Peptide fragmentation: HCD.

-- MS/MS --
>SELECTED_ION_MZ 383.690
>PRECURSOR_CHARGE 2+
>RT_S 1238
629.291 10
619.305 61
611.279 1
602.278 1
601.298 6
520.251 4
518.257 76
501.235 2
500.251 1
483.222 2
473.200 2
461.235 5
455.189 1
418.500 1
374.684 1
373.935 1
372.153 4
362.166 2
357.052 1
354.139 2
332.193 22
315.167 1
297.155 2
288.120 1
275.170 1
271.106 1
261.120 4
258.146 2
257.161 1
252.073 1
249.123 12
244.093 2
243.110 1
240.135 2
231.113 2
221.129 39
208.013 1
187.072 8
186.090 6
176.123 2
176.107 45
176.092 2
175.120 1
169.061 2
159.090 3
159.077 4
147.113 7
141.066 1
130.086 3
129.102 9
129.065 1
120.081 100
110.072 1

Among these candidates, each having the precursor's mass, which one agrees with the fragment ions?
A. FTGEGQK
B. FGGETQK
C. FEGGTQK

A, sequence FTGEGQK. The matched b and y ions number 7 for A, 3 for B and 3 for C.

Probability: 0.99
Fragment assignments: 120.081 immonium F; 129.102 y1-18; 130.086 y1-17; 141.066 int. TG-18; 147.113 y1; 159.077 int. TG; 169.061 int. GE-18; 187.072 int. GE; 221.129 a2; 231.113 b2-18; 244.093 int. GEG; 249.123 b2; 257.161 y2-18; 258.146 y2-17; 275.170 y2; 288.120 int. TGE; 315.167 y3-17; 332.193 y3; 372.153 int. GEGQ; 374.684 p-18^2; 461.235 y4; 500.251 y5-18; 501.235 y5-17; 518.257 y5; 601.298 y6-18; 602.278 y6-17; 619.305 y6